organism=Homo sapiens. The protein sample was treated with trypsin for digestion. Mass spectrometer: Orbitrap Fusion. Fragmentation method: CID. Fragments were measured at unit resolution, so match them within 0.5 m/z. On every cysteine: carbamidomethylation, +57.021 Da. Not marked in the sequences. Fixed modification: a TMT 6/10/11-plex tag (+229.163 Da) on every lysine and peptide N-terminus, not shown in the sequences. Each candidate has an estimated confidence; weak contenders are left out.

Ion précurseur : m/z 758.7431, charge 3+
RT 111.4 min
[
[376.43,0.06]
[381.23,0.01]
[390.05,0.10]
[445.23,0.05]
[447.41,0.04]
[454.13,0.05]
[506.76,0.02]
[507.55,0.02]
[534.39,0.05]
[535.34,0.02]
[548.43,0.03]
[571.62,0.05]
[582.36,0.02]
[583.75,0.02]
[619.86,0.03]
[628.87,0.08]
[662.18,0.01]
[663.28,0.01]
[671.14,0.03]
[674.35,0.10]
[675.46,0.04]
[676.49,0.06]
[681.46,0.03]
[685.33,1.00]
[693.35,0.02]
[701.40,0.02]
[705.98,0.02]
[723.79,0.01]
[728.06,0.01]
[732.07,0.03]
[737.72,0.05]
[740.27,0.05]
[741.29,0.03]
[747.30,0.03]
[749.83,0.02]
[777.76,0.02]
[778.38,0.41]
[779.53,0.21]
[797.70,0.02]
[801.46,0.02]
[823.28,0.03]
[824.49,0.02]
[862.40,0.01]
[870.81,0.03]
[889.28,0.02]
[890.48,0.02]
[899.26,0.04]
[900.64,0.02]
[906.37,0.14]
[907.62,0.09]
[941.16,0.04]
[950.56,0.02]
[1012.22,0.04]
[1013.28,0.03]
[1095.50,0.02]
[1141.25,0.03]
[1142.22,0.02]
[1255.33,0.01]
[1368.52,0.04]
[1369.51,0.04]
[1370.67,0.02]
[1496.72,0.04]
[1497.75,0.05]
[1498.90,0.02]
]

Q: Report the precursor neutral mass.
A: Computed: 2273.207 Da. Method: (m/z − 1.00728) × 3.

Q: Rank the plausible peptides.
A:
1. GQDGSPQIENIQPFSAK (0.99)

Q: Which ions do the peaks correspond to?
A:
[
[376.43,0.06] none
[381.23,0.01] none
[390.05,0.10] y5^2
[445.23,0.05] none
[447.41,0.04] y2
[454.13,0.05] none
[506.76,0.02] b8^2
[507.55,0.02] none
[534.39,0.05] y3
[535.34,0.02] y3 13C
[548.43,0.03] none
[571.62,0.05] none
[582.36,0.02] none
[583.75,0.02] none
[619.86,0.03] none
[628.87,0.08] none
[662.18,0.01] none
[663.28,0.01] none
[671.14,0.03] none
[674.35,0.10] b5
[675.46,0.04] b5 13C
[676.49,0.06] none
[681.46,0.03] y4
[685.33,1.00] b11^2
[693.35,0.02] none
[701.40,0.02] none
[705.98,0.02] none
[723.79,0.01] none
[728.06,0.01] none
[732.07,0.03] none
[737.72,0.05] none
[740.27,0.05] none
[741.29,0.03] none
[747.30,0.03] none
[749.83,0.02] none
[777.76,0.02] none
[778.38,0.41] y5
[779.53,0.21] y5 13C
[797.70,0.02] none
[801.46,0.02] none
[823.28,0.03] none
[824.49,0.02] none
[862.40,0.01] none
[870.81,0.03] b14^2
[889.28,0.02] none
[890.48,0.02] none
[899.26,0.04] b7
[900.64,0.02] none
[906.37,0.14] y6
[907.62,0.09] none
[941.16,0.04] none
[950.56,0.02] none
[1012.22,0.04] none
[1013.28,0.03] none
[1095.50,0.02] none
[1141.25,0.03] none
[1142.22,0.02] none
[1255.33,0.01] none
[1368.52,0.04] b11
[1369.51,0.04] b11 13C
[1370.67,0.02] none
[1496.72,0.04] b12
[1497.75,0.05] none
[1498.90,0.02] none
]